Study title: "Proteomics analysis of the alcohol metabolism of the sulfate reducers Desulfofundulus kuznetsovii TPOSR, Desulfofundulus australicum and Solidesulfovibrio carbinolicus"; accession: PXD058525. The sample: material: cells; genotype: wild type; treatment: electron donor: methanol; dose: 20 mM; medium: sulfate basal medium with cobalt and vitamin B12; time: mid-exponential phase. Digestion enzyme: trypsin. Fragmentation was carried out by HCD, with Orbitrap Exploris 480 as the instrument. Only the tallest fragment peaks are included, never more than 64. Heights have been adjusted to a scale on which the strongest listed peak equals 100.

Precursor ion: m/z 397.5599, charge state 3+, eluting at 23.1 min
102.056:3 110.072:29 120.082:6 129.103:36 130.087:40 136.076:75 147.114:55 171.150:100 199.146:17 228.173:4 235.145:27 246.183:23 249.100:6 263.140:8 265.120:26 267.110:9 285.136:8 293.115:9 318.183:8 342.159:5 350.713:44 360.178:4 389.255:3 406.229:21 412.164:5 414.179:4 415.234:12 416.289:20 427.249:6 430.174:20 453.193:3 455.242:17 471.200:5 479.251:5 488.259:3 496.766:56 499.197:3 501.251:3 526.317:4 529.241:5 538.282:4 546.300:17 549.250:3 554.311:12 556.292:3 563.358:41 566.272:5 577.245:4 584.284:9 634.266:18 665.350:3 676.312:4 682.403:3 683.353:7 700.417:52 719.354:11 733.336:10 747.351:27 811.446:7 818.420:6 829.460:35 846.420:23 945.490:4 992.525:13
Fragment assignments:
- 147.114: y1 +K
- 246.183: y2 +V
- 416.289: y4 +GI
- 563.358: y5 +F
- 700.417: y6 +H
- 350.713: y6^2
- 829.460: y7 +E
- 415.234: y7^2
- 992.525: y8 +Y
- 496.766: y8^2
- 546.300: y9^2 +V
- 199.146: b2 +VV
- 945.490: b8
- 129.103: y1-18
- 130.087: y1-17
- 228.173: y2-18
- 811.446: y7-18
- 406.229: y7-18^2
- 171.150: a2
- 235.145: int. VY-28
- 249.100: int. EH-18
- 263.140: int. VY
- 265.120: int. YE-28
- 267.110: int. EH
- 285.136: int. HF
- 293.115: int. YE
- 318.183: int. FGI
- 342.159: int. HFG
- 412.164: int. YEH-18
- 414.179: int. EHF
- 430.174: int. YEH
- 455.242: int. HFGI
- 471.200: int. EHFG
- 529.241: int. VYEH
- 577.245: int. YEHF
- 102.056: immonium E
- 110.072: immonium H
- 120.082: immonium F
- 136.076: immonium Y
Top hit: VVYEHFGIVK, very strong
Chemical formula: C58H87N13O14; Theoretical neutral mass: 1189.6495 Da; Error: +7.0 ppm; Matched intensity: 83%; Backbone bonds with an ion: 8 of 9; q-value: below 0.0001; Neutral mass: 1189.658 Da; Residues the ladder does not order: G7-I8